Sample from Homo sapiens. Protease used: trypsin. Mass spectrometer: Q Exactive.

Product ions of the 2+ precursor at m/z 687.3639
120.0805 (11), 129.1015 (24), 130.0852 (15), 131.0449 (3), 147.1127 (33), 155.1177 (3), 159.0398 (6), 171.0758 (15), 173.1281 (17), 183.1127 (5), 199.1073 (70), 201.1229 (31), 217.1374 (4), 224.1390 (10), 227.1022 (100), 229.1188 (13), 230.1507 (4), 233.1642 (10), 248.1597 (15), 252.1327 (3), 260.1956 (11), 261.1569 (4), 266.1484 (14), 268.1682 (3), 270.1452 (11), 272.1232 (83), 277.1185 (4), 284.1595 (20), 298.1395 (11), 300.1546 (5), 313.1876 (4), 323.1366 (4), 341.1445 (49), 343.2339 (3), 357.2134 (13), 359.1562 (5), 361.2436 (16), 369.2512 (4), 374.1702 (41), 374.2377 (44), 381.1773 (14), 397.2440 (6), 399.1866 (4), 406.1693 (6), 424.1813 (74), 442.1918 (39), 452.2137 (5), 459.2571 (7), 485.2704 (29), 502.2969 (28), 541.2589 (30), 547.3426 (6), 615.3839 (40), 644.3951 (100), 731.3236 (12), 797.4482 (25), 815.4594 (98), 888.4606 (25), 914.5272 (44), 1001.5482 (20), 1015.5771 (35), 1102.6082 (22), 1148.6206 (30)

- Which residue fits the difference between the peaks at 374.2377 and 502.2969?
  The step is 128.0592; glutamine (Q) has residue mass 128.0586 and matches it.

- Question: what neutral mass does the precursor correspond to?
  Multiplying (m/z − 1.00728) by 2 gives a neutral mass of 1372.713 Da.

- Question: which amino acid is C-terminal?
  Lysine [K].

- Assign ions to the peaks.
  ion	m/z
y1 +K	147.1127
y2 +L	260.1956
y3 +N	374.2377
y4 +Q	502.2969
y5 +L	615.3839
y7 +EA	815.4594
y8 +V	914.5272
y9 +T	1015.5771
y10 +S	1102.6082
b1 +[+43.0058]-D	159.0398
b2 +L	272.1232
b3 +S	359.1562
y1-H2O	129.1015
y1-NH3	130.0852
y3-NH3	357.2134
y4-NH3	485.2704
y7-H2O	797.4482
b3-H2O	341.1445
b4-H2O	442.1918
b5-H2O	541.2589
a1	131.0449
int. LS-CO	173.1281
int. LS-H2O	183.1127
int. LS	201.1229
int. VE	229.1188
int. VEA	300.1546
int. ALQ	313.1876

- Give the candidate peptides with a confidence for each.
  [+43.0058]-DLSTVEALQNLK (high, 90%)